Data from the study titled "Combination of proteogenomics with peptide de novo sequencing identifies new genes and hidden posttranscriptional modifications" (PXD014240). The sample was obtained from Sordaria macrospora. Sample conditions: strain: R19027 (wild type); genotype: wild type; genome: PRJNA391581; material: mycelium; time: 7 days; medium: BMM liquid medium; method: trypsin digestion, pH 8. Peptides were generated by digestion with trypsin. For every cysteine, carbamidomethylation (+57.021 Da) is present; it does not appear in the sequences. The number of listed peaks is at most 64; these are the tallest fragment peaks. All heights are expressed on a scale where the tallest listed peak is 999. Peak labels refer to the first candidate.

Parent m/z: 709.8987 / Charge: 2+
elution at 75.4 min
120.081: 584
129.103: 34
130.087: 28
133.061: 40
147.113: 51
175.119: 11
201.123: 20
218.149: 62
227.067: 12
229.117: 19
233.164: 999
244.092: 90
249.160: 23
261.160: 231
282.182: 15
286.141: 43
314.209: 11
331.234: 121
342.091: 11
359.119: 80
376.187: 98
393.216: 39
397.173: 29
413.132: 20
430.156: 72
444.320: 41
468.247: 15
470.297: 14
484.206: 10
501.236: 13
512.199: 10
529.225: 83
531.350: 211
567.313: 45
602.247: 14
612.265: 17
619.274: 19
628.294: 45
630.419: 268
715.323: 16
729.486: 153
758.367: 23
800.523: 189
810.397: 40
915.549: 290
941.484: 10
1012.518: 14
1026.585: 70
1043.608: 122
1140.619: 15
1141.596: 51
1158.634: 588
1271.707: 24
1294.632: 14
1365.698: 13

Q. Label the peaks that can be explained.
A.
y1: 147.113
y2: 218.149
y3: 331.234
y4: 444.320
y5: 531.350
y6: 630.419
y7: 729.486
y8: 800.523
y9: 915.549
y10: 1043.608
y11: 1158.634
b2: 261.160
b3: 376.187
b5: 619.274
y1-H2O: 129.103
y1-NH3: 130.087
y2-NH3: 201.123
y3-NH3: 314.209
y10-NH3: 1026.585
y11-H2O: 1140.619
b5-NH3: 602.247
a2: 233.164
int ID: 229.117
int DQ: 244.092
int DAV: 286.141
int DQD: 359.119
int DQDA: 430.156
imm F: 120.081

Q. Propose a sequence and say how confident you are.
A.
- FIDQDAVVSILAK	99%